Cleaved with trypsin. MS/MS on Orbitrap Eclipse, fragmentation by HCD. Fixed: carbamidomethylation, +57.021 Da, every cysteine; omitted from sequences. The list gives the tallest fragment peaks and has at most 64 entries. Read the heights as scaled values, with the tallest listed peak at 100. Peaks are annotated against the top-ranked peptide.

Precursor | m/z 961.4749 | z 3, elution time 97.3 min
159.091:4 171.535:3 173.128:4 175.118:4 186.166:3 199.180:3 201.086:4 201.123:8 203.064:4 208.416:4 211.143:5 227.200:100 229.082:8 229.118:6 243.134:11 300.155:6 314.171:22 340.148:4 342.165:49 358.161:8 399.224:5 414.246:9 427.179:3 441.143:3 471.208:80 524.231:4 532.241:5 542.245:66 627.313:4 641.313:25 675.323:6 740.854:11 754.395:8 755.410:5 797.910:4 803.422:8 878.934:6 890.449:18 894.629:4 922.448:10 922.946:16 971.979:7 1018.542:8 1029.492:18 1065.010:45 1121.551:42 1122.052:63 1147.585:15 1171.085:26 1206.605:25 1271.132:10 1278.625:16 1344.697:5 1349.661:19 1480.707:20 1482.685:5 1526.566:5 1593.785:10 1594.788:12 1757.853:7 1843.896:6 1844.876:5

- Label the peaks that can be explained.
  y1 = 175.118; y4 = 414.246; y6 = 675.323; y7 = 803.422; y8 = 890.449; y9 = 1018.542; y10 = 1147.585; y11 = 1278.625; y12 = 1349.661; y13 = 1480.707; y13++ = 740.854; y14 = 1593.785; y15++ = 878.934; y16 = 1843.896; y16++ = 922.448; y17++ = 971.979; y18++ = 1029.492; y19++ = 1065.010; y20++ = 1121.551; y21++ = 1171.085; y22++ = 1206.605; y23++ = 1271.132; b2 = 229.082; b3 = 342.165; b4 = 471.208; b5 = 542.245; b6 = 641.313; b7 = 754.395; b5-H2O = 524.231; a2 = 201.086; a3 = 314.171; int(DL-CO) = 201.123; int(DL) = 229.118; int(LE) = 243.134; int(EAV) = 300.155; int(DLE-H2O) = 340.148; int(DLE) = 358.161; int(VLAD) = 399.224; y16++ isotope = 922.946; y20++ isotope = 1122.052; y14 isotope = 1594.788

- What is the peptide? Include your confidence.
  [Acetyl]-ADLEAVLADVSYLMAMEKSKCTPAAR
Estimated confidence: 0.99

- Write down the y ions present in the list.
  y1, y4, y6, y7, y8, y9, y10, y11, y12, y13, y14, y15, y16, y17, y18, y19, y20, y21, y22 and y23.

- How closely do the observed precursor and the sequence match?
  Using the theoretical m/z of 961.4747, one obtains an error of +0.2 ppm.